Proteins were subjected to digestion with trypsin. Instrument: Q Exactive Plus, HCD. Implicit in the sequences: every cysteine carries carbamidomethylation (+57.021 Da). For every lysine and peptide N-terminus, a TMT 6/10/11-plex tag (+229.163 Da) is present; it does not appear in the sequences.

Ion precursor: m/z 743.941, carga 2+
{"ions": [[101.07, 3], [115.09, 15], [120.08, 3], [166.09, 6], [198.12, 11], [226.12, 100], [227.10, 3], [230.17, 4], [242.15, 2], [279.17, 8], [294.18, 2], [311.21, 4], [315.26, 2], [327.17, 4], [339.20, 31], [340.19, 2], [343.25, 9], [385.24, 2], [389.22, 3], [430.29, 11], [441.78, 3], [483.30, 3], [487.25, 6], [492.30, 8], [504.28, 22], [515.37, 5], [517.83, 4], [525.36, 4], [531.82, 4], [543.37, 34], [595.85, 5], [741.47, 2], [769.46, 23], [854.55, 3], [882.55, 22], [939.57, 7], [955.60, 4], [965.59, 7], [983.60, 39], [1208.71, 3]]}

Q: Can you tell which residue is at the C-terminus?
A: It is phenylalanine (F).

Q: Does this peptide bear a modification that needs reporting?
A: No modifications to list.

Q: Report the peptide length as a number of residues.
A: A total of 11 residues.

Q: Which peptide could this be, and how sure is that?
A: ISLPELTPQLF
Match probability: 0.99

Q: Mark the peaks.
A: 101.07 imm(Q), 120.08 imm(F), 166.09 y1, 198.12 int. PQ-CO, 226.12 int. PQ, 227.10 int. PE, 230.17 tag ion, 242.15 int. QL, 279.17 y2, 315.26 a1, 327.17 int. TPQ, 339.20 int. PQL, 340.19 int. LPE, 343.25 b1, 389.22 y3-H2O, 430.29 b2, 487.25 y4-NH3, 504.28 y4, 515.37 a3, 525.36 b3-H2O, 543.37 b3, 741.47 a5, 769.46 b5, 854.55 a6, 882.55 b6, 955.60 a7, 965.59 b7-H2O, 983.60 b7, 1208.71 b9